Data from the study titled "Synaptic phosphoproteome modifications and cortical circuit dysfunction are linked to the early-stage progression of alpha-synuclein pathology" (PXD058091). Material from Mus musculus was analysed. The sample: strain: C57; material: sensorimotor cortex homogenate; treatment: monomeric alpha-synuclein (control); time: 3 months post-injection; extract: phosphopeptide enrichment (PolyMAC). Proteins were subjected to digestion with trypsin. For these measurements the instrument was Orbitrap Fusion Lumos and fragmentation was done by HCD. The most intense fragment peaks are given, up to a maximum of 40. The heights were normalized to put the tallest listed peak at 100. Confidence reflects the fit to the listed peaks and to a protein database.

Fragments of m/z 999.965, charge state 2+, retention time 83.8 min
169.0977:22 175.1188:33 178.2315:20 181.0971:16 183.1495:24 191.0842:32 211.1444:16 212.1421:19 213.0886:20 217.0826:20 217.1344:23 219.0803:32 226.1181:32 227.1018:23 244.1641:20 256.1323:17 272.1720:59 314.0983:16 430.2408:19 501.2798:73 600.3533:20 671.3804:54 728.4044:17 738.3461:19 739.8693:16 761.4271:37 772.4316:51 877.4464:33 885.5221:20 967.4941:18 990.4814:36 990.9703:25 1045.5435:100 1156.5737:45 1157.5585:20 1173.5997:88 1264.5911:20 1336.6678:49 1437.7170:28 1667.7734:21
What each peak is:
mz,ion
175.1188,y1
272.1720,y2
430.2408,y4
501.2798,y5
600.3533,y6
671.3804,y7
772.4316,y8
885.5221,y9
1045.5435,y10
1173.5997,y11
1336.6678,y12
1437.7170,y13
1667.7734,y15
219.0803,b2
1156.5737,y11-NH3
191.0842,a2
990.9703,parent-H2O 2+
217.0826,int(DT)
Leading candidate: SMIDDTYQC[+57.0215]LTAVAGTPR
ID confidence: 99%
PTMs: carbamidomethylation on C9; Molecular formula: C83H135N23O30S2; Theoretical neutral mass: 1997.9187 Da; Intensity explained: 61%; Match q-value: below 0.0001; Source protein: Neurochondrin (Ncdn, Q9Z0E0); Protein's organism: Mus musculus; Neutral mass: 1997.915 Da